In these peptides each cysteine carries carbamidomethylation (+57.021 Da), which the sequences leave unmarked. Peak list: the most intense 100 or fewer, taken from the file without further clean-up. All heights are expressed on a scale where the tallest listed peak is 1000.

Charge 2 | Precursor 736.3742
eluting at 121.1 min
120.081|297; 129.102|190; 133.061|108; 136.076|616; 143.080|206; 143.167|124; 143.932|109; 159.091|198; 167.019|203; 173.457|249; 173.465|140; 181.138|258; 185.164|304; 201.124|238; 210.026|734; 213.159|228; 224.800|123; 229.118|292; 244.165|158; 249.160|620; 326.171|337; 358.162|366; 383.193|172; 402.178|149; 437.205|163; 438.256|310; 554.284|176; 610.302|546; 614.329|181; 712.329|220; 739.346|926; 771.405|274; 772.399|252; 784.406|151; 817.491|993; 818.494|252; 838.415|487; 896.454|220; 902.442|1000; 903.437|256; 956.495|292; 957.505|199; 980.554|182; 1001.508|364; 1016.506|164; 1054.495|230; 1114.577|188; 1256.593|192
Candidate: DIELVMSQANVSR[+10.0083]
Match confidence: 0.85
Competing matches: anything else (0.15)
Mods: a heavy SILAC label on R13; Precursor error: -2.5 ppm; Matched intensity: 19%; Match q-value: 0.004; Organism: Homo sapiens; Measured neutral mass: 1470.734 Da
What each peak is: 771.405 = y7; 902.442 = y8; 1001.508 = y9; 229.118 = b2; 358.162 = b3; 201.124 = a2; 903.437 = y8 M+1

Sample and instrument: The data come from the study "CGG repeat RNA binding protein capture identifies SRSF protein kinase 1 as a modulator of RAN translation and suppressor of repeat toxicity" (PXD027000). The origin of the sample is Homo sapiens. Sample details: strain: HEK293T; material: cells; extract: FLAG pull-down of PP7-tagged RNA. The sample was digested using trypsin. MS/MS on Orbitrap Fusion, fragmentation by HCD.